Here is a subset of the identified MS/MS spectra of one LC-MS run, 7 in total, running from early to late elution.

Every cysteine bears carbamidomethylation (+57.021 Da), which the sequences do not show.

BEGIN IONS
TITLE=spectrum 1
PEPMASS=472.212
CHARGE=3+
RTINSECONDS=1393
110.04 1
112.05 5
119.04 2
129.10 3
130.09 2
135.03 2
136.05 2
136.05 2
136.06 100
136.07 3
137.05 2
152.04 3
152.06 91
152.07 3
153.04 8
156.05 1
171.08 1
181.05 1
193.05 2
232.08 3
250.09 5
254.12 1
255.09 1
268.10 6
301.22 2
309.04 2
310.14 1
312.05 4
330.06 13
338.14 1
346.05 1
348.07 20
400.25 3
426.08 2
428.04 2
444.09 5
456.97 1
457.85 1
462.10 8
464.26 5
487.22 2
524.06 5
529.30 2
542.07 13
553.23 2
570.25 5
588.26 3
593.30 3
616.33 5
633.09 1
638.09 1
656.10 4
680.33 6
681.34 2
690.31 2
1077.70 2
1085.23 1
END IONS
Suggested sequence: KDNETM[Oxidation]SEGM[Oxidation]IK
Certainty: 0.90
Annotation: {"464.26": "y4", "593.30": "y5", "680.33": "y6", "487.22": "b4", "588.26": "b5", "129.10": "y1-H2O", "130.09": "y1-NH3", "400.25": "y4-CH4SO", "529.30": "y5-CH4SO", "616.33": "y6-CH4SO", "171.08": "b3-NH3^2", "570.25": "b5-H2O"}

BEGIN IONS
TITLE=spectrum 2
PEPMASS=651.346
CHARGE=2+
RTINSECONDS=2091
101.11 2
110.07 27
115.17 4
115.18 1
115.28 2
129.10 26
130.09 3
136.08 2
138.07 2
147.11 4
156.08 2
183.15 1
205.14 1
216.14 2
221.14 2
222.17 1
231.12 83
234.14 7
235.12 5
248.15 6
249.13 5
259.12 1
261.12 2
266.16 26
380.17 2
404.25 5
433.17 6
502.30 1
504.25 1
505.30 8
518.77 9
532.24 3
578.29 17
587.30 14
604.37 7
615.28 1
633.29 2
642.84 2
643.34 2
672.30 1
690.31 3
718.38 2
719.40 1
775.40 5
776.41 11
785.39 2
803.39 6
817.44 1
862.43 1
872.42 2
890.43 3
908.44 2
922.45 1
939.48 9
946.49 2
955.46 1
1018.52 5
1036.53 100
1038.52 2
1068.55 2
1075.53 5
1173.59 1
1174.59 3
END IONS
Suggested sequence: KHPYGDVTGLSK
Certainty: 0.99
Annotation: {"147.11": "y1", "234.14": "y2", "404.25": "y4", "505.30": "y5", "604.37": "y6", "719.40": "y7", "776.41": "y8", "939.48": "y9", "1036.53": "y10", "518.77": "y10^2", "1173.59": "y11", "587.30": "y11^2", "266.16": "b2", "955.46": "b9", "1068.55": "b10", "578.29": "b11^2", "129.10": "y1-H2O", "130.09": "y1-NH3", "216.14": "y2-H2O", "922.45": "y9-NH3", "1018.52": "y10-H2O", "248.15": "b2-H2O", "249.13": "b2-NH3", "101.11": "a1", "642.84": "parent-NH3^2", "235.12": "HP internal", "261.12": "PY internal", "433.17": "PYGD internal", "532.24": "PYGDV internal", "633.29": "PYGDVT internal", "110.07": "imm(H)", "136.08": "imm(Y)", "643.34": "parent-NH3^2 M+1"}

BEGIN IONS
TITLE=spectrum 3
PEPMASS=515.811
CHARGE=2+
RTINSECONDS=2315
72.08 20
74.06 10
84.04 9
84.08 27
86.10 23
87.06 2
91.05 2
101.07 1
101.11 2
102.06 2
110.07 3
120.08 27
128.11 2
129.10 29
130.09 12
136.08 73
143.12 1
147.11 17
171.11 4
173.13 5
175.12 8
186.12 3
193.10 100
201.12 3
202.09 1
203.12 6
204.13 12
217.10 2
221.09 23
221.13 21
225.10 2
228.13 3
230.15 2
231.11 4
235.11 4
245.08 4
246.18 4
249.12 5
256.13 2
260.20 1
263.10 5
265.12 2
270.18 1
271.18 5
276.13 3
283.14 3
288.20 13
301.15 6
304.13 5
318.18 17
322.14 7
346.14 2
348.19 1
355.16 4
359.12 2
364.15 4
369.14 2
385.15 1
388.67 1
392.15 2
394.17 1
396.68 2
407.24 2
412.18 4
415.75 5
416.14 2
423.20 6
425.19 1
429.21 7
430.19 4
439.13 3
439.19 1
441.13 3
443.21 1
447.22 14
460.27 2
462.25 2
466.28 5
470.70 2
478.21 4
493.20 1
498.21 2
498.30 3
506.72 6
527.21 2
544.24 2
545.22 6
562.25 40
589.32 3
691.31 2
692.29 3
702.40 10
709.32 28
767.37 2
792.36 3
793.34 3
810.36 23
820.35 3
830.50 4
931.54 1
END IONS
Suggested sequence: VTKIEEALK
Certainty: 0.90
Annotation: {"147.11": "y1", "260.20": "y2", "460.27": "y4", "589.32": "y5", "702.40": "y6", "830.50": "y7", "415.75": "y7^2", "931.54": "y8", "466.28": "y8^2", "201.12": "b2", "129.10": "y1-H2O", "130.09": "y1-NH3", "407.24": "y7-NH3^2", "173.13": "a2", "72.08": "imm(V)", "74.06": "imm(T)", "84.04": "imm(E-H2O)", "84.08": "imm(K-NH3)", "86.10": "imm(L/I)", "101.11": "imm(K)", "102.06": "imm(E)"}
Probably co-isolated: GYTFDENGK, charge 2, m/z 515.73; its peaks: y2 204.13, b2 221.09, y3 318.18, b3 322.14, y4 447.22, y5 562.25, y6 709.32, y7 810.36

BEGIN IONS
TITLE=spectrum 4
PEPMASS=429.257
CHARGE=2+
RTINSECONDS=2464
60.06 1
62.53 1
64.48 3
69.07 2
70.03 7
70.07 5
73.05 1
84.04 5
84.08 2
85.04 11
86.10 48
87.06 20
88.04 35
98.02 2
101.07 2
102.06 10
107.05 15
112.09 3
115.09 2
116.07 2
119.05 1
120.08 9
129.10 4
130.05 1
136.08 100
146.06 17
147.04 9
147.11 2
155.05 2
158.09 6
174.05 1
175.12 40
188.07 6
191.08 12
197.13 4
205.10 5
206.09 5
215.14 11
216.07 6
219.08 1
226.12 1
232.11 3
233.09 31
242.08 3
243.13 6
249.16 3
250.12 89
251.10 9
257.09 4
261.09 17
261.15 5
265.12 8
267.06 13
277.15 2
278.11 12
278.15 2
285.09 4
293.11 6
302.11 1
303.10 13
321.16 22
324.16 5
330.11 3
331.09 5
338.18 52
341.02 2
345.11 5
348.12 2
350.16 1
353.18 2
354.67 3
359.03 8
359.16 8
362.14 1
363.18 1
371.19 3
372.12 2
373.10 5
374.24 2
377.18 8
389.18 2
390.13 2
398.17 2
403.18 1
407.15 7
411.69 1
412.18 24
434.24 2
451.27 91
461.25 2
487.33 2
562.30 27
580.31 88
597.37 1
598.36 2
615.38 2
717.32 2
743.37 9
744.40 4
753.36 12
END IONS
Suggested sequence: IEQLLNK
Certainty: 0.90
Annotation: {"147.11": "y1", "261.15": "y2", "374.24": "y3", "487.33": "y4", "615.38": "y5", "243.13": "b2", "129.10": "y1-H2O", "598.36": "y5-NH3", "353.18": "b3-H2O", "215.14": "a2", "84.04": "imm(E-H2O)", "84.08": "imm(K-NH3)", "86.10": "imm(L/I)", "87.06": "imm(N)", "101.07": "imm(Q)", "102.06": "imm(E)"}

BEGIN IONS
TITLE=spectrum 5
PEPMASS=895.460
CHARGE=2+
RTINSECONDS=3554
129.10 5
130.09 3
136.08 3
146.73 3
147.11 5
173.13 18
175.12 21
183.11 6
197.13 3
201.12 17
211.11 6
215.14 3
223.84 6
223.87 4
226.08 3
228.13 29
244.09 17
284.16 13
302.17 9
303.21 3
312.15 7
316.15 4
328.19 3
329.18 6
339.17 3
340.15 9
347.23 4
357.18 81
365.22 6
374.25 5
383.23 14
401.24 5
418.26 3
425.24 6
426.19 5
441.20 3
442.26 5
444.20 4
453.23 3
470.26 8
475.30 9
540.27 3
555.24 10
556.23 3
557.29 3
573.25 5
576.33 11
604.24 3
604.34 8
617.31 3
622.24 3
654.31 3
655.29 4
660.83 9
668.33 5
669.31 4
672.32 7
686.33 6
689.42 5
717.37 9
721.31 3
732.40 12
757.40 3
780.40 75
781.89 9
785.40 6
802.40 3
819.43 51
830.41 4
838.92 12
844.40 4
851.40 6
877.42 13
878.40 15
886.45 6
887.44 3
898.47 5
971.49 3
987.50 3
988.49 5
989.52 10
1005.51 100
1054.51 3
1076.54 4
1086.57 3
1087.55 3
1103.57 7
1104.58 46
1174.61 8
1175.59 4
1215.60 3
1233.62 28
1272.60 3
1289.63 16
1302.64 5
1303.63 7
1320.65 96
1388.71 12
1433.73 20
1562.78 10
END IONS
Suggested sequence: INEISEVWSQETAKR
Certainty: 0.99
Annotation: {"175.12": "y1", "303.21": "y2", "374.25": "y3", "475.30": "y4", "604.34": "y5", "732.40": "y6", "819.43": "y7", "1005.51": "y8", "1104.58": "y9", "1233.62": "y10", "617.31": "y10^2", "1320.65": "y11", "660.83": "y11^2", "1433.73": "y12", "717.37": "y12^2", "1562.78": "y13", "781.89": "y13^2", "838.92": "y14^2", "228.13": "b2", "357.18": "b3", "470.26": "b4", "557.29": "b5", "686.33": "b6", "785.40": "b7", "971.49": "b8", "802.40": "y7-NH3", "987.50": "y8-H2O", "988.49": "y8-NH3", "1086.57": "y9-H2O", "1087.55": "y9-NH3", "1215.60": "y10-H2O", "1302.64": "y11-H2O", "1303.63": "y11-NH3", "830.41": "y14-NH3^2", "211.11": "b2-NH3", "339.17": "b3-H2O", "340.15": "b3-NH3", "453.23": "b4-NH3", "540.27": "b5-NH3", "668.33": "b6-H2O", "669.31": "b6-NH3", "329.18": "a3", "442.26": "a4", "886.45": "parent-H2O^2", "226.08": "NE-H2O internal", "244.09": "NE internal", "316.15": "SEV internal", "444.20": "NEIS internal"}
Probably co-isolated: TVTVVDANGNEIGTASIK, charge 2, m/z 894.97; its peaks: y1 147.11, b2 201.12, b3 302.17, y3 347.23, b4 401.24, y4 418.26, y6 576.33, y7 689.42, y10 989.52, y11 1103.57, y12 1174.61, y13 1289.63, y14 1388.71

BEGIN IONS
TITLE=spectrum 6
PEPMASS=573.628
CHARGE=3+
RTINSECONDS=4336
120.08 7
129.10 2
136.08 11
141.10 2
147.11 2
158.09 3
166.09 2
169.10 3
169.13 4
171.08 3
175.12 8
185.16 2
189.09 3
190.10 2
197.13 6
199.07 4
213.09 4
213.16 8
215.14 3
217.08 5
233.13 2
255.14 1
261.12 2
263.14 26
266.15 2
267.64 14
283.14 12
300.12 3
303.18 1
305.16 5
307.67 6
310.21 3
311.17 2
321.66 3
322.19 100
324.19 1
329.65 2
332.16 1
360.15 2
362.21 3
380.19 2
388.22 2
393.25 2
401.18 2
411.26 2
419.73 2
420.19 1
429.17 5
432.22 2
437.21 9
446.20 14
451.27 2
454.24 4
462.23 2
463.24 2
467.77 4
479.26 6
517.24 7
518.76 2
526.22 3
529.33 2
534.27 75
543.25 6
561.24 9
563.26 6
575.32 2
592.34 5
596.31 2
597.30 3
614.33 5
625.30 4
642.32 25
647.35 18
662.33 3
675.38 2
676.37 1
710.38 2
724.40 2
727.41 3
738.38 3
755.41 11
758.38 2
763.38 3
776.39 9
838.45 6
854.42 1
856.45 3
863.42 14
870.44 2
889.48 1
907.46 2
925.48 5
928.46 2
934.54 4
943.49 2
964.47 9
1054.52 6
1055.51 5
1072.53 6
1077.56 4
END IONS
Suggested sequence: YPANPVLTSEIPDFR
Certainty: 0.95
Annotation: {"175.12": "y1", "322.19": "y2", "437.21": "y3", "534.27": "y4", "267.64": "y4^2", "647.35": "y5", "776.39": "y6", "863.42": "y7", "432.22": "y7^2", "964.47": "y8", "1077.56": "y9", "463.24": "y12^3", "261.12": "b2", "332.16": "b3", "446.20": "b4", "543.25": "b5", "642.32": "b6", "755.41": "b7", "856.45": "b8", "943.49": "b9", "1072.53": "b10", "158.09": "y1-NH3", "305.16": "y2-NH3", "420.19": "y3-NH3", "517.24": "y4-NH3", "758.38": "y6-H2O", "429.17": "b4-NH3", "526.22": "b5-NH3", "625.30": "b6-NH3", "738.38": "b7-NH3", "838.45": "b8-H2O", "925.48": "b9-H2O", "1054.52": "b10-H2O", "1055.51": "b10-NH3", "233.13": "a2", "614.33": "a6", "727.41": "a7", "141.10": "PA-CO internal", "169.10": "PA internal", "169.13": "PV-CO internal", "171.08": "TS-H2O internal", "185.16": "VL-CO internal", "189.09": "TS internal", "197.13": "PV internal", "199.07": "SE-H2O internal", "213.09": "PD internal", "213.16": "VL internal", "215.14": "LT internal", "217.08": "SE internal", "283.14": "PAN internal", "310.21": "PVL internal", "311.17": "NPV internal", "360.15": "PDF internal", "380.19": "PANP internal", "411.26": "PVLT internal", "479.26": "PANPV internal", "592.34": "PANPVL internal", "120.08": "imm(F)", "136.08": "imm(Y)"}

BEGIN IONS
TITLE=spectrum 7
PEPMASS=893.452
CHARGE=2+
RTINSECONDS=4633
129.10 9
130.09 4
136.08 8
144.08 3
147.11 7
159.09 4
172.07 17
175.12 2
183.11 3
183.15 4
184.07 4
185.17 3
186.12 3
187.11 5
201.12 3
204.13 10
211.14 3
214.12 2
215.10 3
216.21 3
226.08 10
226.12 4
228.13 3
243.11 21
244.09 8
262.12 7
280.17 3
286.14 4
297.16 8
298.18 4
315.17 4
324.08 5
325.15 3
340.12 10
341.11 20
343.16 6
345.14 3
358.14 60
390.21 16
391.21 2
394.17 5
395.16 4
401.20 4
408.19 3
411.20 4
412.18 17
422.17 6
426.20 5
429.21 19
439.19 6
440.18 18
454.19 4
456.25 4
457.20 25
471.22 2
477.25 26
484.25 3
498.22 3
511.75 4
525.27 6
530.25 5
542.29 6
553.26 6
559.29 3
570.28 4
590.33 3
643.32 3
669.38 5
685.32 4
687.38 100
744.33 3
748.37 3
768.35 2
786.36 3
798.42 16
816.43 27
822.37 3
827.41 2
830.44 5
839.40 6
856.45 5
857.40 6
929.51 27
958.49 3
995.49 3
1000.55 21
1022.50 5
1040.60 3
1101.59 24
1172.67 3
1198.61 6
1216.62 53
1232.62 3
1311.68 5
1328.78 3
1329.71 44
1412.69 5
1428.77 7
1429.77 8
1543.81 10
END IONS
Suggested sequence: NGADVIDTAIEPLSWGK
Certainty: 0.99
Annotation: {"147.11": "y1", "204.13": "y2", "390.21": "y3", "477.25": "y4", "590.33": "y5", "687.38": "y6", "816.43": "y7", "929.51": "y8", "1000.55": "y9", "1101.59": "y10", "1216.62": "y11", "1329.71": "y12", "1428.77": "y13", "1543.81": "y14", "172.07": "b2", "243.11": "b3", "358.14": "b4", "457.20": "b5", "570.28": "b6", "685.32": "b7", "786.36": "b8", "857.40": "b9", "129.10": "y1-H2O", "130.09": "y1-NH3", "186.12": "y2-H2O", "187.11": "y2-NH3", "798.42": "y7-H2O", "456.25": "y8-H2O^2", "542.29": "y10-H2O^2", "1198.61": "y11-H2O", "1311.68": "y12-H2O", "226.08": "b3-NH3", "340.12": "b4-H2O", "341.11": "b4-NH3", "439.19": "b5-H2O", "440.18": "b5-NH3", "553.26": "b6-NH3", "768.35": "b8-H2O", "144.08": "a2", "429.21": "a5", "183.11": "LS-H2O internal", "183.15": "PL-CO internal", "201.12": "LS internal", "211.14": "PL internal", "215.10": "DV internal", "244.09": "GAD internal", "280.17": "PLS-H2O internal", "286.14": "ADV internal", "298.18": "PLS internal", "343.16": "GADV internal", "401.20": "IDTA internal", "484.25": "PLSW internal", "159.09": "imm(W)", "1429.77": "y13 M+1"}

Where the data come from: Derived from Segatella baroniae B14. The proteins underwent trypsin digestion. Instrument and fragmentation method: Q Exactive HF, HCD.